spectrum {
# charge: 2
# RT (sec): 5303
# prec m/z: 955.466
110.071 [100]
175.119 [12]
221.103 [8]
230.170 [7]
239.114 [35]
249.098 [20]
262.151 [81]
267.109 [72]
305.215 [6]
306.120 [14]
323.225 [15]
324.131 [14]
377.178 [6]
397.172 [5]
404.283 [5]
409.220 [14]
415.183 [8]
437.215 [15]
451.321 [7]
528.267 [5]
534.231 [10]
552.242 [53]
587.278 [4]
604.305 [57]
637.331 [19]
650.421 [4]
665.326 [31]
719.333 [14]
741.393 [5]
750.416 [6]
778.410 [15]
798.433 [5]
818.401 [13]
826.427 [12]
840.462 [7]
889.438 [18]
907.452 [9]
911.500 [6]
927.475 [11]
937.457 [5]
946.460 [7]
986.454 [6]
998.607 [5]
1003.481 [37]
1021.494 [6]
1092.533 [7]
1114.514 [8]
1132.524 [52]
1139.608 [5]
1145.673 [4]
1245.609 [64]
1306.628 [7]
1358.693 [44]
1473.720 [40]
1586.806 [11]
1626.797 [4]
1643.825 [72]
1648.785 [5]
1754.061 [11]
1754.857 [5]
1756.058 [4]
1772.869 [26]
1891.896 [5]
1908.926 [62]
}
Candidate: HEGLDIIENAVDNLDSR
Estimated probability: 99%
Modified residues: none; Share of listed intensity explained: 83%; Cleavages seen: 15 of 16; Source protein: SLIT-ROBO Rho GTPase activating protein 3 (Srgap3, A0A8I6GHT9); Measured neutral mass: 1908.917 Da
Labelled peaks: 110.071 imm H, 175.119 y1, 239.114 a2, 249.098 b2-H2O, 262.151 y2, 267.109 b2, 306.120 b3-H2O, 324.131 b3, 377.178 y3, 409.220 a4, 415.183 internal EGLD, 437.215 b4, 534.231 b5-H2O, 552.242 b5, 587.278 y5-NH3, 604.305 y5, 637.331 a6, 665.326 b6, 719.333 y6, 750.416 a7, 778.410 b7, 818.401 y7, 889.438 y8, 907.452 b8, 946.460 precursor-H2O++, 986.454 y9-NH3, 1003.481 y9, 1021.494 b9, 1092.533 b10, 1114.514 y10-H2O, 1132.524 y10, 1245.609 y11, 1306.628 b12, 1358.693 y12, 1473.720 y13, 1586.806 y14, 1626.797 y15-NH3, 1643.825 y15, 1648.785 b15, 1754.857 y16-H2O, 1772.869 y16

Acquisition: The specimen is from Rattus norvegicus. The sample: material: hippocampus; time: young adult (8 weeks old at start); tmt mix: ethanol gavage and water gavage rats; fraction: 3. The protease used was trypsin. Instrument for these spectra: Q Exactive HF.